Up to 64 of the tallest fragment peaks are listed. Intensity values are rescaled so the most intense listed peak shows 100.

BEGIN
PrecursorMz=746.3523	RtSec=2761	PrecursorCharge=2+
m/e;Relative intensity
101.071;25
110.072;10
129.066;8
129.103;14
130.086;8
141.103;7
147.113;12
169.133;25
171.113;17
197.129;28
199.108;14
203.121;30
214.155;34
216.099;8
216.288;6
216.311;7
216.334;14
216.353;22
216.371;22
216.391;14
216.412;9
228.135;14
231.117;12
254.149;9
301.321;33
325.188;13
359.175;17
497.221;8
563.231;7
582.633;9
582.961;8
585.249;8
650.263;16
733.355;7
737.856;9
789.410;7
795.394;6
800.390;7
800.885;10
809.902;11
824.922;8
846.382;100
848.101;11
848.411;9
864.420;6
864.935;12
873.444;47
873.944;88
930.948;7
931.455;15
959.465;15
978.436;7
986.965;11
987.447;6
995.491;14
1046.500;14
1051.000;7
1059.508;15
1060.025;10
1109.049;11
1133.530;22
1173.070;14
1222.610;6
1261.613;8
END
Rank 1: MVQSSIPVSGEDDK (near certain, 99%)
Modifications: none
Elemental formula: C61H102N16O25S
Mass error: -1.5 ppm
Bonds covered: 8 of 13
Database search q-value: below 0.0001
Organism: Mus musculus
Observed mass: 1490.690 Da
Marked peaks: {"y(1)": 147.113, "y(5)": 563.231, "y(6)": 650.263, "y(8)": 846.382, "y(9)": 959.465, "y(10)": 1046.500, "y(11)": 1133.530, "b(2)": 231.117, "b(3)": 359.175, "y(1)-H2O": 129.103, "y(1)-NH3": 130.086, "a(2)": 203.121, "PVSGED internal": 585.249, "Q immonium": 101.071}

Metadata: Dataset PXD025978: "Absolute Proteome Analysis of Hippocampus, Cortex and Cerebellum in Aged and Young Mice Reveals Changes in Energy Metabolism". Derived from Mus musculus. The sample: strain: C57BL/10J; extract: SDS lysate, MED FASP LysC and trypsin digest. Digest: trypsin. Instrument: Q Exactive HF; fragmentation: HCD.